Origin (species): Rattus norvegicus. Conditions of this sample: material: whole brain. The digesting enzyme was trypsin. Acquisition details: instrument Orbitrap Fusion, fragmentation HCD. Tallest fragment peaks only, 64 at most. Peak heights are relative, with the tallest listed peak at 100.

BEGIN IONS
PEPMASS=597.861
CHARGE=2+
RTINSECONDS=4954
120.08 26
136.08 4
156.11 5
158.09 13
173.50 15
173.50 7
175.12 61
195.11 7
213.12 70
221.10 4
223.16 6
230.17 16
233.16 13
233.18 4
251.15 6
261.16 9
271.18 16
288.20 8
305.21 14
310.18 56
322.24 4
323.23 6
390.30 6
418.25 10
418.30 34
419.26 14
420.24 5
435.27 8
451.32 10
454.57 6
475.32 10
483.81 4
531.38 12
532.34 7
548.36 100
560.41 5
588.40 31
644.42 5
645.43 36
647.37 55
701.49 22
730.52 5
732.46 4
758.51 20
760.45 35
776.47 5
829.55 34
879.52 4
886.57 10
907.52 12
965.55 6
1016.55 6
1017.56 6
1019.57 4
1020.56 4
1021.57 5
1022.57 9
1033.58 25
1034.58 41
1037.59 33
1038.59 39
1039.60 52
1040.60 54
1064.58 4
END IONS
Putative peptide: [TMTpro]-NLLDFLR, 0.98
Modifications: a TMTpro tag on the N-terminus; Formula: C49[13C]7H92N12[15N]2O14; Calculated monoisotopic mass: 1193.7093 Da; Bonds covered: 6 of 6; Precursor neutral mass: 1193.707 Da; Order not shown by the fragments: none
Peaks accounted for:
175.12,y(1)+
645.43,b(3)+
760.45,b(4)+
120.08,immonium F
271.18,y(2)-NH3+
419.26,b(1)+
305.21,whole tag
158.09,y(1)-NH3+
907.52,b(5)+
418.25,y(3)-NH3+
288.20,y(2)+
435.27,y(3)+
532.34,b(2)+
776.47,y(6)+
879.52,a(5)+
732.46,a(4)+